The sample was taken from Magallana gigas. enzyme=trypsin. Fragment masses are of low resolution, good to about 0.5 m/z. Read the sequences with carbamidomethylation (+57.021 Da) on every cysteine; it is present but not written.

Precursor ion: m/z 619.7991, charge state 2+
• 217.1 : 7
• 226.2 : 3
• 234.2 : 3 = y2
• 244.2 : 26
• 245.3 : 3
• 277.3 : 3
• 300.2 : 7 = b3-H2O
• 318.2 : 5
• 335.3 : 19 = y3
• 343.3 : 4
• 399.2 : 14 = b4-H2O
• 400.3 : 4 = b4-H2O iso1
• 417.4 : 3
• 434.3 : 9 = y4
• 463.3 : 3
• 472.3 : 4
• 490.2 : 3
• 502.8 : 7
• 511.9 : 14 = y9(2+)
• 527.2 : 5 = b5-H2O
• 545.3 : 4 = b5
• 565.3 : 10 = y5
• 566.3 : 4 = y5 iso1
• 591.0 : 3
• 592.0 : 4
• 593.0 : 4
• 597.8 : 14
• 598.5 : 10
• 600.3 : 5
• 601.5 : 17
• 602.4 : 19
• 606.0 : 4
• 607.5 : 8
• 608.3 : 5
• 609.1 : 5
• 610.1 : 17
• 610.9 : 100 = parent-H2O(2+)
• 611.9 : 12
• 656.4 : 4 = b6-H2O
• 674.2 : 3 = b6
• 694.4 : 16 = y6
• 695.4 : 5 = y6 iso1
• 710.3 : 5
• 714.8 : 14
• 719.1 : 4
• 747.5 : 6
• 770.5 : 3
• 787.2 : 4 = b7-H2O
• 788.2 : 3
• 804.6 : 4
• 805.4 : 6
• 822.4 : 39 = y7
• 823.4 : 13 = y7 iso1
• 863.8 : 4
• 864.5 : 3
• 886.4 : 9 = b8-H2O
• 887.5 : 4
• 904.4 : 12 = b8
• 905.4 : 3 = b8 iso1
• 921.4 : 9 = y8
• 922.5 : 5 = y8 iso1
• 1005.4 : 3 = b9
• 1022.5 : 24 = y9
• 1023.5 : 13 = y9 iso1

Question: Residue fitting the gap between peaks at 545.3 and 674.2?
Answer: The residue mass of glutamate (E) is 129.0, which matches the gap of 128.9.

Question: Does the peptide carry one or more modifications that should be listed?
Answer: No.

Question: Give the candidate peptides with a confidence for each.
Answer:
* SETVQEMVTSK (near certain, 99%)